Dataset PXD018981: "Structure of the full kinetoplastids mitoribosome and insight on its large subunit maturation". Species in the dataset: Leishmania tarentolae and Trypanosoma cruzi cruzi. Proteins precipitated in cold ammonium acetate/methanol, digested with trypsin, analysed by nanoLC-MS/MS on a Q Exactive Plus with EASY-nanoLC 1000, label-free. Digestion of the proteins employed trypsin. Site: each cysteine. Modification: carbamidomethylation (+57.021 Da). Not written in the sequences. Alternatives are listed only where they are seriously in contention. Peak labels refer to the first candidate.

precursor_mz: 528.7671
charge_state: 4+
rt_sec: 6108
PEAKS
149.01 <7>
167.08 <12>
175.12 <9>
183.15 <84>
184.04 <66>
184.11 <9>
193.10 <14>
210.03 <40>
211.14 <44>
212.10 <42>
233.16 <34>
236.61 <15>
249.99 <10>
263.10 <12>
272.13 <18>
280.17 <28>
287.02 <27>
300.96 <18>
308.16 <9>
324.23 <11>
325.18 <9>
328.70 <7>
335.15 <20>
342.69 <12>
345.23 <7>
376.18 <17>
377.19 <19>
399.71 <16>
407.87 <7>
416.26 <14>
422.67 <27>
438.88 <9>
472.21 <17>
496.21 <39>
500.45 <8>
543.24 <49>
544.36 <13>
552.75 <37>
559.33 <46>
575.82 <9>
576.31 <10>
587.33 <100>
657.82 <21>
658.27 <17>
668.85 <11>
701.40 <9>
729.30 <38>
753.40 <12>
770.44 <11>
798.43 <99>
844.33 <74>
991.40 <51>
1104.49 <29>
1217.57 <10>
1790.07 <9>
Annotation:
175.12 y1
335.15 y2
472.21 y3
236.61 y3++
543.24 y4
272.13 y4++
658.27 y5
729.30 y6
844.33 y7
422.67 y7++
991.40 y8
496.21 y8++
1104.49 y9
552.75 y9++
1217.57 y10
657.82 y11++
438.88 y11+++
377.19 b3
587.33 b5
342.69 b6++
798.43 b7
399.71 b7++
193.10 a2
559.33 a5
183.15 int PI-CO
184.11 int PN-CO
211.14 int PI
212.10 int PN
263.10 int FD
324.23 int PIL
376.18 int LFD
Peptide: GYRPIPNPILFDADAHCR 0.99
Mods: only the fixed ones
Formula: C94H142N28O26S
Monoisotopic mass: 2111.0371 Da
Error: +1.0 ppm
Bond coverage: 14 of 17
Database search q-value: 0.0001
Precursor neutral mass: 2111.039 Da
Order not fixed by the main ion series: G1-R3, P4-I5